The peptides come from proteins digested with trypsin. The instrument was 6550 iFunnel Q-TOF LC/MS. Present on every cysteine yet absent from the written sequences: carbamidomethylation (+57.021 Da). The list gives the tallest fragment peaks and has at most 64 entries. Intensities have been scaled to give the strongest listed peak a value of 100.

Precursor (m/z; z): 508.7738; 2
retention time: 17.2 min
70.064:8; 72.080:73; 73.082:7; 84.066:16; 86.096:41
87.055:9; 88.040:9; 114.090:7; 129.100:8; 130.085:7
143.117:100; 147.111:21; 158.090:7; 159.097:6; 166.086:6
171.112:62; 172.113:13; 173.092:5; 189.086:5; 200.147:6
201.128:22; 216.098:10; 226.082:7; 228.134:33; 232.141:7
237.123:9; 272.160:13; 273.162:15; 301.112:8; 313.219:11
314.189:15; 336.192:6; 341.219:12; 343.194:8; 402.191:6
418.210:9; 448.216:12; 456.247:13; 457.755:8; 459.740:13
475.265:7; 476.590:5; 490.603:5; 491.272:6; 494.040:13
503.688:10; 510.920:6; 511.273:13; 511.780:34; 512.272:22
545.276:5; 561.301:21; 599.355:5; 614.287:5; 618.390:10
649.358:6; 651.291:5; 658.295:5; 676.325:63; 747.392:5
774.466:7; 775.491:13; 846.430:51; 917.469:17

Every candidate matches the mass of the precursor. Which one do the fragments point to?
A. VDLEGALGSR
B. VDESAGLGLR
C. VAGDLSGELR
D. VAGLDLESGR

Selected: D, VAGLDLESGR. Matches (b and y ions) = 1 for A, 1 for B, 6 for C and 10 for D.

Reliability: high
Assigned peaks:
imm V 72.08
imm V iso1 73.08
imm L/I 86.10
imm D 88.04
a2 143.12
y1-NH3 158.09
b2 171.11
b3 228.13
y2 232.14
b4 341.22
y4 448.22
b5 456.25
y5 561.30
y6 676.33
y8 846.43
y9 917.47